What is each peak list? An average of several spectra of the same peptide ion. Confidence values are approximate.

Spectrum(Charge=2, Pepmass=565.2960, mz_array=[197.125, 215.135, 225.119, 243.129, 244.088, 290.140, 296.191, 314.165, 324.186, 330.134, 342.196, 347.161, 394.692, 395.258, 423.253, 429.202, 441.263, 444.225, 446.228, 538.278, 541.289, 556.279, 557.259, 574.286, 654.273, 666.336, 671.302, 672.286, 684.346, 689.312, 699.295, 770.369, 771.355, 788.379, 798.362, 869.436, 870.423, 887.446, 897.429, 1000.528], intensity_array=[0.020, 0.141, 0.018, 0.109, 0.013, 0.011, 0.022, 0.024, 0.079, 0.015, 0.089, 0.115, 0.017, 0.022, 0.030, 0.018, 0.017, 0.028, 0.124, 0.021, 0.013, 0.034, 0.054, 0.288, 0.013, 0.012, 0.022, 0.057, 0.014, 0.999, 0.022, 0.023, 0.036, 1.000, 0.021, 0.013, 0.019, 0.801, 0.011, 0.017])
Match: EIVVDQVGDR
Est. probability: 0.99
Chemical formula: C47H80N14O18
Backbone bonds with an ion: 8 of 9
Source protein: Actin-depolymerizing factor 3 (ADF3, Q41764)
Residues: 40-49
Order not shown by the fragments: D9-R10
Assigned peaks: 215.14 (a2) | 225.12 (b2-H2O) | 243.13 (b2) | 244.09 (int DQ) | 290.14 (y2) | 314.17 (int VVD) | 324.19 (b3-H2O) | 330.13 (y3-NH3) | 342.20 (b3) | 347.16 (y3) | 394.69 (y7++) | 423.25 (b4-H2O) | 429.20 (y4-NH3) | 441.26 (b4) | 444.23 (y8++) | 446.23 (y4) | 538.28 (b5-H2O) | 557.26 (y5-NH3) | 574.29 (y5) | 666.34 (b6-H2O) | 671.30 (y6-H2O) | 672.29 (y6-NH3) | 684.35 (b6) | 689.31 (y6) | 770.37 (y7-H2O) | 771.36 (y7-NH3) | 788.38 (y7) | 869.44 (y8-H2O) | 870.42 (y8-NH3) | 887.45 (y8) | 1000.53 (y9)

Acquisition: The sample was prepared from Zea mays. The experiment used CID for fragmentation.